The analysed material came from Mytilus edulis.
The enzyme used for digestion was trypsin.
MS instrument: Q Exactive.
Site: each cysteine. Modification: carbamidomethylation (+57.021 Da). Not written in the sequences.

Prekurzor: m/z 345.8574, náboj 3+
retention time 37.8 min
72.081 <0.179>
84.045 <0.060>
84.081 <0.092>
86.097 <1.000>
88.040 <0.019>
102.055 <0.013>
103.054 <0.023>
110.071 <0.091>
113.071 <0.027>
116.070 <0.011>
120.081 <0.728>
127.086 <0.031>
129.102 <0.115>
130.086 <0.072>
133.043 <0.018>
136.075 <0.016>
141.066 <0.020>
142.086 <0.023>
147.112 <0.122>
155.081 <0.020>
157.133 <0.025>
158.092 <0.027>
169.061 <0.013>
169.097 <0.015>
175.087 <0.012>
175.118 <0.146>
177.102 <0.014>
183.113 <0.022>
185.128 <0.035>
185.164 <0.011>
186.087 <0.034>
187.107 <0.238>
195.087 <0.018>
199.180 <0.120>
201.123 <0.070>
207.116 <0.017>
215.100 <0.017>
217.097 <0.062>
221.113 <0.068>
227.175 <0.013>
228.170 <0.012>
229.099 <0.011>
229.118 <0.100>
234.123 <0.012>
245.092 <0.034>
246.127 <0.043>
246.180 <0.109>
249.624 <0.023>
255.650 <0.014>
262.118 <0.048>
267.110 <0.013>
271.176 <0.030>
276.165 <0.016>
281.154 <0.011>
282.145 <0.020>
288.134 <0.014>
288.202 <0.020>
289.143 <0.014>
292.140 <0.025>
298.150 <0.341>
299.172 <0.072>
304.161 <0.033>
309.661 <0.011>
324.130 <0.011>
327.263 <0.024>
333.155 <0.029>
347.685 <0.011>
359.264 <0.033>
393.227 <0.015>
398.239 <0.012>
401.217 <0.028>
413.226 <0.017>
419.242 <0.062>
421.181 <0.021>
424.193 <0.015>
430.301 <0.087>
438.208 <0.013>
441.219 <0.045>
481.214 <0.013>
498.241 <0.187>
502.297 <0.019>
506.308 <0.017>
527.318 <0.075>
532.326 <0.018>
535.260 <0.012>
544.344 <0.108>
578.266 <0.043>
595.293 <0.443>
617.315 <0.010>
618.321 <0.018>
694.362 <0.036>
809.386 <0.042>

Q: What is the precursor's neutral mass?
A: Multiplying (m/z − 1.00728) by 3 gives a neutral mass of 1034.550 Da.

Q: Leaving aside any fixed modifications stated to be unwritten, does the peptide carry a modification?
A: No.

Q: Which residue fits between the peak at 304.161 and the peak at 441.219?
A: Spacing 137.058 -> histidine (H), residue mass 137.059.

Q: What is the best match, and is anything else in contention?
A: IIDVPGHER
Probability: 0.99

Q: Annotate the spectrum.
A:
mz,ion
175.118,y1+
304.161,y2+
441.219,y3+
221.113,y3++
498.241,y4+
249.624,y4++
595.293,y5+
298.150,y5++
694.362,y6+
347.685,y6++
809.386,y7+
227.175,b2+
158.092,y1-NH3+
424.193,y3-NH3+
481.214,y4-NH3+
578.266,y5-NH3+
289.143,y5-H2O++
199.180,a2+
127.086,internal PG-CO
155.081,internal PG
187.107,internal DV-CO
195.087,internal GH
201.123,internal ID-CO
215.100,internal DV
229.118,internal ID
267.110,internal HE
292.140,internal PGH
324.130,internal GHE
421.181,internal PGHE
72.081,imm V
84.045,imm E-H2O
86.097,imm L/I
88.040,imm D
102.055,imm E
110.071,imm H

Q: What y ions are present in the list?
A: y1, y2, y3, y4, y5, y6 and y7.